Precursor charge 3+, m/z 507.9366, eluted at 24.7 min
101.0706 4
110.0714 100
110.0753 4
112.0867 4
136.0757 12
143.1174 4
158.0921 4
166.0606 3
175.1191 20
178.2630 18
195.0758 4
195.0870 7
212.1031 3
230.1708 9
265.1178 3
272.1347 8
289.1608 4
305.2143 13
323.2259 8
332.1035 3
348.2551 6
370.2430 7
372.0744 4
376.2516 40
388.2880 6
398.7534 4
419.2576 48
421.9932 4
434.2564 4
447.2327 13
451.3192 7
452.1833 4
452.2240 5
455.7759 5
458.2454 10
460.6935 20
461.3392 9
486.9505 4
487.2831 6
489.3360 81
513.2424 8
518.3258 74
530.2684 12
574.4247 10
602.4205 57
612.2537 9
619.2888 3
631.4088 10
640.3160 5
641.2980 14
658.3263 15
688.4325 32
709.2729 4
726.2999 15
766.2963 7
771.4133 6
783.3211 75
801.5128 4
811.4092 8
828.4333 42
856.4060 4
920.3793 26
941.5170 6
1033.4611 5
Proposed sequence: (tmtpro)-ALLHGNC(cam)YNR (prob. 0.99)
Modified residues: a TMTpro tag on the N-terminus and carbamidomethylation on C7 | Calculated monoisotopic mass: 1520.7843 Da | Precursor error: +2.4 ppm | Intensity explained: 58% | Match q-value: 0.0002 | Observed mass: 1520.788 Da
Ion assignments: 110.0714: imm H, 112.0867: imm R-NH3, 136.0757: imm Y, 158.0921: y1-NH3, 175.1191: y1, 195.0870: internal HG, 272.1347: y2-NH3, 289.1608: y2, 305.2143: whole tag, 332.1035: internal GNC(cam), 348.2551: a1, 370.2430: b4^2, 376.2516: b1, 398.7534: b5^2, 452.1833: y7-NH3^2, 452.2240: y3, 455.7759: b6^2, 460.6935: y7^2, 461.3392: a2, 489.3360: b2, 574.4247: a3, 602.4205: b3, 612.2537: y4, 709.2729: y5-NH3, 726.2999: y5, 766.2963: y6-NH3, 783.3211: y6, 920.3793: y7, 1033.4611: y8

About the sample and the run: Organism of origin: Mus musculus. Experimental condition: material: heart. The proteins underwent trypsin digestion. Fragmentation was carried out by HCD, with Orbitrap Fusion Lumos as the instrument.